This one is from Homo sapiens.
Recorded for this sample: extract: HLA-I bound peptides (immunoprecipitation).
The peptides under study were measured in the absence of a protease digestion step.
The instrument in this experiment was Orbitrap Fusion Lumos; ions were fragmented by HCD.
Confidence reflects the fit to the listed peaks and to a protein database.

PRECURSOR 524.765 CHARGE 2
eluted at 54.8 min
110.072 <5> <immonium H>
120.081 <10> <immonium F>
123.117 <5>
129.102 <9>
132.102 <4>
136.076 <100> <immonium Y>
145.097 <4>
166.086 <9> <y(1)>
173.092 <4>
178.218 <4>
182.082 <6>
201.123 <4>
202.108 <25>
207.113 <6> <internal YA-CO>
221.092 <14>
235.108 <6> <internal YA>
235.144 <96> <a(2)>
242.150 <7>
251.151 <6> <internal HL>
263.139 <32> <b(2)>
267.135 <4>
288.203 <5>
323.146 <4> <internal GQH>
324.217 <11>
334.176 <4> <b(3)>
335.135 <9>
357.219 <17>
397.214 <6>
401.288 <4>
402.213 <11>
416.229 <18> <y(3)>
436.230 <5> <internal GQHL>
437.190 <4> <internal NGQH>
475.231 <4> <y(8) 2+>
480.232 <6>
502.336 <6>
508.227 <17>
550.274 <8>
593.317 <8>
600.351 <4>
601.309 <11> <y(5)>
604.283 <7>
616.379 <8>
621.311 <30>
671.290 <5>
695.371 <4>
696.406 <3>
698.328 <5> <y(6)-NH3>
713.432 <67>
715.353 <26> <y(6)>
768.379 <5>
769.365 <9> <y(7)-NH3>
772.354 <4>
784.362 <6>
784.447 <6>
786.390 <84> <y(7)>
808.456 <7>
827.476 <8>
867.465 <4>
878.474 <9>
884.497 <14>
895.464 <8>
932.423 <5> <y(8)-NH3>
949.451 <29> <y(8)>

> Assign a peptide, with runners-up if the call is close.
VYANGQHLF 0.99

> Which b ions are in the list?
b2 and b3.

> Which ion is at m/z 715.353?
m/z 715.353 represents y(6), namely the last 6 residues (NGQHLF), charge 1+.

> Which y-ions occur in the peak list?
y1, y3, y5, y6, y7 and y8.